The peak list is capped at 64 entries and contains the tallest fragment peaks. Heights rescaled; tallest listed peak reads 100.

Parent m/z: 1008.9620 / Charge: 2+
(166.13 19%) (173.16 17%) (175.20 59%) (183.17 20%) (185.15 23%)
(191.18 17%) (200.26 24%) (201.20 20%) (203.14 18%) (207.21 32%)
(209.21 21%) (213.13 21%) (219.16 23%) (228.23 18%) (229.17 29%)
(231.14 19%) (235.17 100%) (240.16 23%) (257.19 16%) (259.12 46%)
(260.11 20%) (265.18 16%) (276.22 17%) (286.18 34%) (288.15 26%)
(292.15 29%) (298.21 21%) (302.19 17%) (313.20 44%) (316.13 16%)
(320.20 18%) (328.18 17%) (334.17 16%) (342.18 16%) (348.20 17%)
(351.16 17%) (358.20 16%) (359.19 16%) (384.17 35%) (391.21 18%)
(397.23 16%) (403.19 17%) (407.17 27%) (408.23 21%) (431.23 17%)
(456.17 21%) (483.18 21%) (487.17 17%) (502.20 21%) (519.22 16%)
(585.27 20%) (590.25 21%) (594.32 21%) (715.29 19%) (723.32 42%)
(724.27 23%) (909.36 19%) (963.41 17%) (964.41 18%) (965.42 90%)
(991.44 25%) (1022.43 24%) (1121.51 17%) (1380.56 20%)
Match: FATEGMMQVLADEYQQR
Estimated confidence: 0.99
Not ruled out: nothing close
Chemical formula: C86H133N23O29S2; Precursor error: +0.7 ppm; Explained intensity: 24%; Measured neutral mass: 2015.909 Da; Residues whose order the peaks leave open: F1-A2, E4-M6, M7-Q8, A11-D12, Y14-Q16
Peak labels: [(175.20, "y1+ +R"), (594.32, "y4+ +YQQ"), (723.32, "y5+ +E"), (909.36, "y7+ +AD"), (1022.43, "y8+ +L"), (1121.51, "y9+ +V"), (1380.56, "y11+ +MQ"), (219.16, "b2+ +FA"), (320.20, "b3+ +T"), (286.18, "y2-NH3+"), (302.19, "b3-H2O+"), (191.18, "a2+"), (292.15, "a3+"), (431.23, "y3+ or b4-H2O+"), (724.27, "y5+ isotope")]

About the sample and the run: Sample species: Escherichia coli. Sample conditions: material: cells. The enzyme used for digestion was trypsin. The measurements were made on Orbitrap Fusion Lumos. Expect fragment mass errors of up to 0.5 m/z.